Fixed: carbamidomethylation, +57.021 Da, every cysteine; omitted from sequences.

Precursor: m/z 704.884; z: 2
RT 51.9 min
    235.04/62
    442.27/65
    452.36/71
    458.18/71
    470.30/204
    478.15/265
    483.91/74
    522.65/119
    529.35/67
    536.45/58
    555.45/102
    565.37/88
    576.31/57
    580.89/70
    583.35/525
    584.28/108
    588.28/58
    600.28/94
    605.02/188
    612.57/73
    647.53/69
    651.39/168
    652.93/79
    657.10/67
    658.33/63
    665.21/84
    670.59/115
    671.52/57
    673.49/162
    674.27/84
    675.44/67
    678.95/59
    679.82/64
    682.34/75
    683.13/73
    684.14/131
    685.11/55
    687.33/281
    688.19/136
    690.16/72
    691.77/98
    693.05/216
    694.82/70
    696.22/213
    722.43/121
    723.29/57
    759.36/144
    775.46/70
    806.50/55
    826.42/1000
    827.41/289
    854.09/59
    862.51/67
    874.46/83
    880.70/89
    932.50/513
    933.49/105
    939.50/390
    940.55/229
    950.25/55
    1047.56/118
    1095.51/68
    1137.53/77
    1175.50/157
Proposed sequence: AELGVLPAEAGEPR
Confidence in the match: 0.99
Mods: none
Chemical formula: C61H101N17O21
Share of listed intensity explained: 45%
Cleavages seen: 7 of 13
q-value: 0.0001
Labelled peaks:
  442.27 a5
  452.36 b5-H2O
  458.18 y4
  470.30 b5
  529.35 y5
  555.45 a6
  565.37 b6-H2O
  583.35 b6
  584.28 b6 isotope
  605.02 y12^2
  696.22 p-H2O^2
  826.42 y8
  827.41 y8 isotope
  862.51 b9-H2O
  880.70 b9
  939.50 y9
  940.55 y9 isotope
  1095.51 y11
  1137.53 b12

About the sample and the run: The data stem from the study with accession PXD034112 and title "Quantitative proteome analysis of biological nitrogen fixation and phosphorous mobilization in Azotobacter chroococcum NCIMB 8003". Experimental condition: organism: Azotobacter chroococcum; strain: NCIMB 8003; material: cells. For digestion, trypsin was used. The mass spectrometer used was Orbitrap Fusion, with CID as the fragmentation method. The fragment scans are low resolution (about ±0.5 m/z).